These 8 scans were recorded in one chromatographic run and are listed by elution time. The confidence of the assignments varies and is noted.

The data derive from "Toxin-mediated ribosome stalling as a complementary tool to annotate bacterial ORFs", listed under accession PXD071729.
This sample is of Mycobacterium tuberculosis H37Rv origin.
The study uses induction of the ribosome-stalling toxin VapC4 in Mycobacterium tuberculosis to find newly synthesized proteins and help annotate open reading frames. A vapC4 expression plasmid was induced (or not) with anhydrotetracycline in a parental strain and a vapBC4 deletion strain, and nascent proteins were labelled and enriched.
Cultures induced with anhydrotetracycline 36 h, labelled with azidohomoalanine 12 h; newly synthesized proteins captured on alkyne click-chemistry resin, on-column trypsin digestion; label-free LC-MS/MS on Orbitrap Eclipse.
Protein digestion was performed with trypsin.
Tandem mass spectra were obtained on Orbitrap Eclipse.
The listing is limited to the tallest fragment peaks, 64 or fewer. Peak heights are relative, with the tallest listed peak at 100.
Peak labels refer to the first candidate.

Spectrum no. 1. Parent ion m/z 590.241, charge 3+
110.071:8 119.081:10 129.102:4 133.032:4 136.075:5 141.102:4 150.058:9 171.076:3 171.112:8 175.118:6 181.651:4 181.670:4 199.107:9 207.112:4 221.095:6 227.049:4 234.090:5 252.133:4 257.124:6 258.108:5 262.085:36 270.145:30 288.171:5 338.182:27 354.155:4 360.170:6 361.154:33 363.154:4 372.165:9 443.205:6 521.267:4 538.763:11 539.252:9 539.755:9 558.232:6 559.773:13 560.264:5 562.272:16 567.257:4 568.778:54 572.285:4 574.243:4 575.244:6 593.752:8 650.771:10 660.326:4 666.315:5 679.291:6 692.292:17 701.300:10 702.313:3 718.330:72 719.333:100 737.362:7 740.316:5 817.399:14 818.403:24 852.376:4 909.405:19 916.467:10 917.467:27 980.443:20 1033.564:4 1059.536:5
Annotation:
110.071 H immonium
136.075 Y immonium
150.058 y(1)
207.112 a(2)
221.095 y(2)
354.155 b(3)-H2O
372.165 b(3)
443.205 b(4)
558.232 b(10)++
574.243 b(5)
593.752 b(11)++
650.771 b(12)++
692.292 b(13)-H2O++
701.300 b(13)++
Proposed sequence: AYHAMSSTHEANTM(ox)AM [strong, 90%]
Modifications: oxidation on M14; Calculated mass: 1767.7015 Da; Taxon: Mycobacterium tuberculosis; Residues whose order the peaks leave open: A1-H3, S6-E10

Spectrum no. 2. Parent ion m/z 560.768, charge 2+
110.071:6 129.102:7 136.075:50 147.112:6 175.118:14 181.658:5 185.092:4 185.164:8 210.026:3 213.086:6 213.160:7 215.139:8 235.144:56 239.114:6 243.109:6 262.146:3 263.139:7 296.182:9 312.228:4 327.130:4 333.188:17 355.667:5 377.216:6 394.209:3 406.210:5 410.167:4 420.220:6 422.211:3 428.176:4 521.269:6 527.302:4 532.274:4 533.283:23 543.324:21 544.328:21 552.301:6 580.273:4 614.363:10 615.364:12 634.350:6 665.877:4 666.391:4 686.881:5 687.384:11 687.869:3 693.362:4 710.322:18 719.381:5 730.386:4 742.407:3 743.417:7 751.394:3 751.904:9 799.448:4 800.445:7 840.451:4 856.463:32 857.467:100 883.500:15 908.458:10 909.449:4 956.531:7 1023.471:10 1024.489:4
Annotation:
129.102 y(1)-H2O
147.112 y(1)
185.092 a(2)
213.086 b(2)
327.130 b(3)
410.167 b(4)-H2O
428.176 b(4)
580.273 y(4)
693.362 y(5)
908.458 y(7)
1023.471 y(8)
Proposed sequence: PDNTIQW(kyn)DK [weak, 40%]

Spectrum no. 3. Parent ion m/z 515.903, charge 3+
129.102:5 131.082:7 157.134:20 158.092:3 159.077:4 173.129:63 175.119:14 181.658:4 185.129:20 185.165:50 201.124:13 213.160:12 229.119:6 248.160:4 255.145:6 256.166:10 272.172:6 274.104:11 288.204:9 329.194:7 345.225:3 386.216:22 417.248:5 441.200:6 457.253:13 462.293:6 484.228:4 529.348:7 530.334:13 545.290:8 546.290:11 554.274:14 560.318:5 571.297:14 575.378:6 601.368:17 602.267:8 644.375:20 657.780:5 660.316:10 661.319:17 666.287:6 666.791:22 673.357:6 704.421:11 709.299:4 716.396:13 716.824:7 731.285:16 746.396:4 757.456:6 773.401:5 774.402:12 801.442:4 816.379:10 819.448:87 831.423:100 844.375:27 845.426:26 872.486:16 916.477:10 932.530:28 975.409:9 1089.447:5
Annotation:
158.092 y(1)-NH3
175.119 y(1)
185.165 a(2)
213.160 b(2)
255.145 y(2)-NH3
272.172 y(2)
329.194 y(3)
386.216 y(4)
457.253 y(5)
554.274 y(6)-NH3
571.297 y(6)
731.285 b(6)
816.379 a(7)
844.375 b(7)
975.409 b(8)
1089.447 b(9)
Proposed sequence: IVESYDLMNAGGPR with an aluminium ion in place of three protons (+23.958 Da); the site is not settled [strong, 90%]
Taxon: Mycobacterium tuberculosis

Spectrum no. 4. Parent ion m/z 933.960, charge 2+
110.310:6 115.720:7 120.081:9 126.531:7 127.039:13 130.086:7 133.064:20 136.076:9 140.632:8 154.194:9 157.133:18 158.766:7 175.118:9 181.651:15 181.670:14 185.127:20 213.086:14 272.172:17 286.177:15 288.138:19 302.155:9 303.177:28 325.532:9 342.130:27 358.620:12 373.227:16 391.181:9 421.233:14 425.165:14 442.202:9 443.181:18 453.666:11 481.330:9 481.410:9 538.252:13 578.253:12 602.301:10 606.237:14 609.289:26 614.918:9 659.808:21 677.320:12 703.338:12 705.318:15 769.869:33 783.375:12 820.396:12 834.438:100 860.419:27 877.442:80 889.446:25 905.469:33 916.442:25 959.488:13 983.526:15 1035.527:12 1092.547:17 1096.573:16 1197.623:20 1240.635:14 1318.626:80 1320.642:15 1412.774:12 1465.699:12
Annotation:
120.081 F immonium
175.118 y(1)
288.138 b(3)
302.155 int(MGL)
303.177 y(2)
538.252 y(11)-NH3++
659.808 y(13)++
677.320 y(6)
860.419 y(8)-NH3
877.442 y(8)
916.442 y(9)-H2O
1035.527 y(10)
1092.547 y(11)
1318.626 y(13)
1465.699 y(14)
Proposed sequence: VMGLFPEGTGTVASTDQR at M+1 [very strong, 99%]
Modifications: none; Calculated mass: 1864.8989 Da; Taxon: Mycobacterium tuberculosis; Residues whose order the peaks leave open: V1-G3, P6-E7, T9-G10, T11-V12, A13-D16

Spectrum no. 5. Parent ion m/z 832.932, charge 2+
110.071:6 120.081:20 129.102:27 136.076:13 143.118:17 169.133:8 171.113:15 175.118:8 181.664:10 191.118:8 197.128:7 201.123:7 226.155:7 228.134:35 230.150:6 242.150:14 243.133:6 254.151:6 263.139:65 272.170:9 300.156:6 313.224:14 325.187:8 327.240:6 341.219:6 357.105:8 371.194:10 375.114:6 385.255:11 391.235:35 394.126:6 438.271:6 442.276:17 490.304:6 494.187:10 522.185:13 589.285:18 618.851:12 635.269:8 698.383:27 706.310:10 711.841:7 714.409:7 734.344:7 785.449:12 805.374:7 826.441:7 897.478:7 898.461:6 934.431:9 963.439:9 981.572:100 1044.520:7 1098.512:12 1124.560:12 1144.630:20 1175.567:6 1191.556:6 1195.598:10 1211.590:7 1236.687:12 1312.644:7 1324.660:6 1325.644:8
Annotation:
120.081 F immonium
136.076 Y immonium
143.118 a(2)
171.113 b(2)
228.134 b(3)
242.150 int(AGL)
263.139 y(2)
300.156 int(GLE)
313.224 a(4)
341.219 b(4)
371.194 int(AGLE)
391.235 y(3)
394.126 int(DDY)
490.304 y(4)
1124.560 y(10)
1175.567 b(12)
1195.598 y(11)
Proposed sequence: VAGLEAGADDYLVKPF [very strong, 99%]
Modifications: none; Calculated mass: 1663.8457 Da; Taxon: Mycobacterium tuberculosis; Residues whose order the peaks leave open: V1-A2, G7-L12, P15-F16

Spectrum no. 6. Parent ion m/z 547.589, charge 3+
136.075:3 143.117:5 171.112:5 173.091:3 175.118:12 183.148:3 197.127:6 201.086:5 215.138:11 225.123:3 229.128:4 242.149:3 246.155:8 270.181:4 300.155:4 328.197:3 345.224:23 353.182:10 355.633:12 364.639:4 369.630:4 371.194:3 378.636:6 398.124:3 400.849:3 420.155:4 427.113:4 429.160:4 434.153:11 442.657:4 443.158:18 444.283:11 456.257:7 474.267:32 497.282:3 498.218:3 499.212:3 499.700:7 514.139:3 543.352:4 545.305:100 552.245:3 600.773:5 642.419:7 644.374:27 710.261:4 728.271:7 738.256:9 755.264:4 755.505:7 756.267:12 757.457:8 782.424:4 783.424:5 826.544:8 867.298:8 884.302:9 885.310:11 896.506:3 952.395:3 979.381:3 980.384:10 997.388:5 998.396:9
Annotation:
136.075 Y immonium
143.117 int(VA-CO)
171.112 int(VA)
173.091 int(AE-CO)
175.118 y(1)
201.086 int(AE)
215.138 a(2)
225.123 b(2)-H2O
229.128 y(2)-NH3
242.149 int(LQ)
246.155 y(2)
300.155 int(VAE)
328.197 y(3)-NH3
345.224 y(3)
353.182 b(3)-H2O
371.194 b(3)
456.257 y(4)-H2O
474.267 y(4)
545.305 y(5)
644.374 y(6)
757.457 y(7)
884.302 b(7)
885.310 b(7) iso1
979.381 b(8)-H2O
997.388 b(8)
Proposed sequence: ELQAPYELVAEVAR + an iron(III) ion in place of three protons (+52.911 Da) (site open) [strong, 90%]
Taxon: Mycobacterium tuberculosis

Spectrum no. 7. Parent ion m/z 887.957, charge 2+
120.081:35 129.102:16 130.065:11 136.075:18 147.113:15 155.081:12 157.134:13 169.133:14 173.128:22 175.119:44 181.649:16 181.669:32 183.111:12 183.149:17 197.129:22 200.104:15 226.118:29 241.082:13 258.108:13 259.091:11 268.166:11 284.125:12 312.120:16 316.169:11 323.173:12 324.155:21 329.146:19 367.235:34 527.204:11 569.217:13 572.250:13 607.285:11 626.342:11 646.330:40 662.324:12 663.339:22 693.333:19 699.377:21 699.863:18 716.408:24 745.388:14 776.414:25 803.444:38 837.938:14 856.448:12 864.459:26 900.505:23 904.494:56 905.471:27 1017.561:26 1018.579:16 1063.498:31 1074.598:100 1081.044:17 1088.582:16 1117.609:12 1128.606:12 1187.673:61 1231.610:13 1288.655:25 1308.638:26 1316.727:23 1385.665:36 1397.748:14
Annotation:
175.119 y(1)
241.082 b(2)-H2O
259.091 b(2)
312.120 b(3)-H2O
329.146 int(EAQ)
569.217 b(5)-H2O
699.377 y(6)-NH3
716.408 y(6)
803.444 y(7)
904.494 y(8)
1017.561 y(9)
1074.598 y(10)
1187.673 y(11)
1316.727 y(12)
Proposed sequence: EEAQELGLTSPMSLLR at M+1 [very strong, 99%]
Modifications: none; Calculated mass: 1772.8978 Da; Taxon: Mycobacterium tuberculosis; Residues whose order the peaks leave open: A3-Q4, P11-L15

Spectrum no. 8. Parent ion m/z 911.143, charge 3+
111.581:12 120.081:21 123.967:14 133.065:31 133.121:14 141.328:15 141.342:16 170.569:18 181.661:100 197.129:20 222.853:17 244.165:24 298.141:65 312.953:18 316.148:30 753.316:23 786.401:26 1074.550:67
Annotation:
244.165 y(2)
298.141 b(3)-H2O
316.148 b(3)
1074.550 y(10)
Proposed sequence: DSLVSEIDTGTLAQLLPTLESGM(ox)VPK at M+1 [weak, 60%]